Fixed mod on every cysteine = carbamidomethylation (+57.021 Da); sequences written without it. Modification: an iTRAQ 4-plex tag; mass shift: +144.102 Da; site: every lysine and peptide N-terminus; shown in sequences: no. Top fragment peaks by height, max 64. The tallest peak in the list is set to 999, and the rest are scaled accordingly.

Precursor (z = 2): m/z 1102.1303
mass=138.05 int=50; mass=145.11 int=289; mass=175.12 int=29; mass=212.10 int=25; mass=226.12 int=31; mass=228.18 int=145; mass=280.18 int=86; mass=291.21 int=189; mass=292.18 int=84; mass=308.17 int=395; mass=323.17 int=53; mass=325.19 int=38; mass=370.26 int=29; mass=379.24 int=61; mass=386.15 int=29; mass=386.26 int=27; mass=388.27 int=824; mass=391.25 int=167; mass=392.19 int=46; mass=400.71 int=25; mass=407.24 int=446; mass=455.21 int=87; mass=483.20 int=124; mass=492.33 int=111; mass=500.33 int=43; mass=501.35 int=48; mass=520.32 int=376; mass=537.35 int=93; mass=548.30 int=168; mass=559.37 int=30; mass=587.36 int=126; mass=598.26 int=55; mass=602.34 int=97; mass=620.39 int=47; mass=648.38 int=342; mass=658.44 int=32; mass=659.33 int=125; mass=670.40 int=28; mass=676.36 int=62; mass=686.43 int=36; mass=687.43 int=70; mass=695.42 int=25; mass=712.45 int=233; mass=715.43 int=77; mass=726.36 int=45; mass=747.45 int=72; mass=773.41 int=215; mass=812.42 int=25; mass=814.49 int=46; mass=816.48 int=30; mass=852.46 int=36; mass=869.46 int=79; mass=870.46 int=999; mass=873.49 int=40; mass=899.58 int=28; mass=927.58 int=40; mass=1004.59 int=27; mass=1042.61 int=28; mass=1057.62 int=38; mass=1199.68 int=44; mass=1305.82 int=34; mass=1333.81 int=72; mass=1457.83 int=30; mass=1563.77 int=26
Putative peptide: YVLQVSGLGKPPQCPK (99%)
Modifications: only the fixed ones
Elemental formula: C92[13C]9H167N24[15N]3O25S
Calculated mass: 2202.2560 Da
Precursor mass error: -4.5 ppm
Share of listed intensity explained: 72%
Bonds covered: 12 of 15
Source protein: CRS4C-6 (AY761185, Q5ERI8)
Neutral mass: 2202.246 Da
Order taken from the database: S6-L8, G9-K10
Interpreted peaks: 870.46 y6, 388.27 y2, 407.24 b2, 308.17 b1, 520.32 b3, 648.38 b4, 145.11 tag ion, 773.41 y5, 291.21 y1, 548.30 y3, 659.33 y4-NH3, 483.20 internal-PPQC, 492.33 a3, 280.18 a1, 747.45 b5, 1333.81 b10, 676.36 y4, 379.24 a2, 323.17 internal-PPQ, 620.39 a4, 1199.68 y8, 500.33 internal-GLGK, 873.49 b7-H2O, 1305.82 a10, 226.12 internal-PQ, 816.48 b6-H2O, 370.26 y2-H2O, 386.15 internal-PQC, 1004.59 b8

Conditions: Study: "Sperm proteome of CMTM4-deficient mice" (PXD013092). The sample originates from Mus musculus. Sample details: material: sperm; itraq mix: Cmtm4 knockout and wild type. The peptides come from proteins digested with trypsin. Instrument used: Q Exactive.